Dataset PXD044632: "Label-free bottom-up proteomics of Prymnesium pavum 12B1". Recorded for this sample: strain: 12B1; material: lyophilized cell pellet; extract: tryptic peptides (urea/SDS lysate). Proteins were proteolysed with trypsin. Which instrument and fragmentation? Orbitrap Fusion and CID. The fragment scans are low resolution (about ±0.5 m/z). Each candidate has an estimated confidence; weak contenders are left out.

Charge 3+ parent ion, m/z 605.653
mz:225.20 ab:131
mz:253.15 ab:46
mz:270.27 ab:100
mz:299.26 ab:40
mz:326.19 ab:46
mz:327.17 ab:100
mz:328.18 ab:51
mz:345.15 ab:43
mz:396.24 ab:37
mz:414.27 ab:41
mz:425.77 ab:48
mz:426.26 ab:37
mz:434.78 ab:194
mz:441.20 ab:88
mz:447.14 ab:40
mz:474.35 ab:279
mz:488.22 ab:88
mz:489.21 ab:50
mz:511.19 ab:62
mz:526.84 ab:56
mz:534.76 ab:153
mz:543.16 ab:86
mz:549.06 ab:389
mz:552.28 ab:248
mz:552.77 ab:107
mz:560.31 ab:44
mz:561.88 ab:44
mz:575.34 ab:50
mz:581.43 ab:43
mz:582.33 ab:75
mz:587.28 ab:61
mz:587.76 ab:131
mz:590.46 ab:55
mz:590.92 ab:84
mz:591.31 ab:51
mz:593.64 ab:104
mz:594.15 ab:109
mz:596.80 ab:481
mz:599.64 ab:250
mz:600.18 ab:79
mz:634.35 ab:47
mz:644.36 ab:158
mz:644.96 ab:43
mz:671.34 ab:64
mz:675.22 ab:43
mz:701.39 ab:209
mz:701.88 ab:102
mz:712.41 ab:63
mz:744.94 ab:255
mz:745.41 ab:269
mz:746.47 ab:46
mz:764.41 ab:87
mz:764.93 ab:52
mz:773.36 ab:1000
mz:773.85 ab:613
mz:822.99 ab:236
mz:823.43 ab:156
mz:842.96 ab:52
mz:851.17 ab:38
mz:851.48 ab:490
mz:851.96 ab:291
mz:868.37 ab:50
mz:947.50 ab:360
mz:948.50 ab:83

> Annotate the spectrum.
575.34 -> y5, 947.50 -> y9, 552.28 -> y10++, 644.36 -> y12++, 701.39 -> y13++, 744.94 -> y14++, 773.36 -> y15++, 822.99 -> y16++, 549.06 -> y16+++, 851.48 -> y17++, 270.27 -> b3, 327.17 -> b4, 414.27 -> b5, 712.41 -> b8, 434.78 -> b9++, 526.84 -> b11++, 396.24 -> b5-H2O, 581.43 -> b7-H2O, 582.33 -> b7-NH3, 474.35 -> y4 or y9++, 948.50 -> y9 M+1

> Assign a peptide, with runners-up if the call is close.
IGVGSNALRPSSTTPAMR (firm)

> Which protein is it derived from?
ATPase F1/V1/A1 complex alpha/beta subunit nucleotide-binding domain-containing protein (AB1Y20_011074, A0AB34INF8), residues 463 to 480.

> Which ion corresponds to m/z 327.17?
Identity of m/z 327.17: b4 - the first 4 residues (IGVG), charge 1+.